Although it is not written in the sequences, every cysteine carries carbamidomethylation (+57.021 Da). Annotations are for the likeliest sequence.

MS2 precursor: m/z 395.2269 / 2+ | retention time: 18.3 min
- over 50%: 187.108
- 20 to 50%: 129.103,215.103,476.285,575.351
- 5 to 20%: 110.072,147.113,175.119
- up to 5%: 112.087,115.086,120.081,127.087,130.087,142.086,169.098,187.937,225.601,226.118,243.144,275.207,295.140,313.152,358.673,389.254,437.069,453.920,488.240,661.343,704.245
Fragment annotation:
- 147.113: y1
- 275.207: y2
- 389.254: y3
- 476.285: y4
- 575.351: y5
- 215.103: b2
- 129.103: y1-H2O
- 130.087: y1-NH3
- 187.108: a2
- 243.144: internal-NK
Call: DVVSNKK (high)
Modified residues: none
Chemical formula: C33H60N10O12
Calculated monoisotopic mass: 788.4392 Da
Bond coverage: 5 of 6
Residues the ladder does not order: D1-V2

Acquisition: Sample: Homo sapiens. Experimental condition: run type: fraction series; material: kidney cortex biopsy, pooled; fraction: gel slice 13. The enzyme used for digestion was trypsin. Instrument used: Q Exactive HF.